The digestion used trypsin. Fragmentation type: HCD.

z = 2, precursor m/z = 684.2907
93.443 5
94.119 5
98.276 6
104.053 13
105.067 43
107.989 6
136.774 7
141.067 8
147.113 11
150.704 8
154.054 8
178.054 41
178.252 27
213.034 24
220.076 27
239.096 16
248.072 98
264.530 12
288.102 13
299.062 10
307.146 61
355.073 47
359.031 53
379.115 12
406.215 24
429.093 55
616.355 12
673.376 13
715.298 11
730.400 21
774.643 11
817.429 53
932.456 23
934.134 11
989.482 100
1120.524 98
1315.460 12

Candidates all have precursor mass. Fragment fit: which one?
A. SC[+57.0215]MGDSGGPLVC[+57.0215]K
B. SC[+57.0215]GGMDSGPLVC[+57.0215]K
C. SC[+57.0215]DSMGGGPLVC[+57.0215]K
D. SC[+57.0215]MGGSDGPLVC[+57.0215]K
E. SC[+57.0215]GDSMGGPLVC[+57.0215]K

Answer A: SC[+57.0215]MGDSGGPLVC[+57.0215]K.

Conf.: almost certain
Matched peaks: y1 at 147.11 | y2 at 307.15 | y3 at 406.22 | y5 at 616.36 | y6 at 673.38 | y7 at 730.40 | y8 at 817.43 | y9 at 932.46 | y10 at 989.48 | y11 at 1120.52 | b2 at 248.07 | b3 at 379.12 | a2 at 220.08 | Imm-M at 104.05